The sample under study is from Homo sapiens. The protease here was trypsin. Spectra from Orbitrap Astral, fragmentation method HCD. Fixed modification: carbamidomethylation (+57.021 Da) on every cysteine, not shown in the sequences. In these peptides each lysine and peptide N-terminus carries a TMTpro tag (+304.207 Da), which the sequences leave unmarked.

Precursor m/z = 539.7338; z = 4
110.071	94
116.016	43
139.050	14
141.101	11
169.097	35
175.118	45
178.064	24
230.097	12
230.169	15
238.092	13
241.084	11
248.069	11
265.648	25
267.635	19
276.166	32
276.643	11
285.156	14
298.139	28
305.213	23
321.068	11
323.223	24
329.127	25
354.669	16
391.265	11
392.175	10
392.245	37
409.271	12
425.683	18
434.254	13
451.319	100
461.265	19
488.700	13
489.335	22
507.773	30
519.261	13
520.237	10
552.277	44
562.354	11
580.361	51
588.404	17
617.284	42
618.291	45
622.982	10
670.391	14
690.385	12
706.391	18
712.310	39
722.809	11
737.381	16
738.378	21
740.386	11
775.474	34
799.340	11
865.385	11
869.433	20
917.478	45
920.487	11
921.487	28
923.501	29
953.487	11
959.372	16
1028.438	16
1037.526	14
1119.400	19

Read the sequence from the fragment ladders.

The precursor ion (m/z 539.7338, charge 4+) has a neutral mass of 2154.906 Da.

y series, read from the C-terminus, starting from water plus a proton (19.018):
y1 451.319: +432.301 = K(+304.21)
y2 580.361: +129.042 = E
y3 740.386: +160.025 = C(+57.02)
y4 869.433: +129.047 = E
y6 1037.526: +168.093 = possibly A + P
Mass difference, last y ion to MH+: 1118.39 = an open gap

b series from the N-terminal end, starting value H+ (1.007):
b1 392.245: +391.238 = S with the terminal +304.21
b2 552.277: +160.032 = C(+57.02)
b3 712.310: +160.033 = C(+57.02)
b4 799.340: +87.030 = S
b5 959.372: +160.032 = C(+57.02)
b6 1119.400: +160.028 = C(+57.02)

Partial sequence: SCCSCC{168.093}ECEK.

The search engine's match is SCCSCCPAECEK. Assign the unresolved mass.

PA weighs 168.090, for the gap of 168.093.
The whole peptide comes to 2154.912 Da, against 2154.906 measured.

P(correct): 99%
Ion assignments: 451.319: y1; 580.361: y2; 740.386: y3; 869.433: y4; 1037.526: y6; 519.261: y6(2+); 722.809: y9(2+); 392.245: b1; 552.277: b2; 712.310: b3; 799.340: b4; 959.372: b5; 1119.400: b6; 562.354: y2-H2O; 298.139: int(PAE); 329.127: int(CPA); 305.213: cleaved tag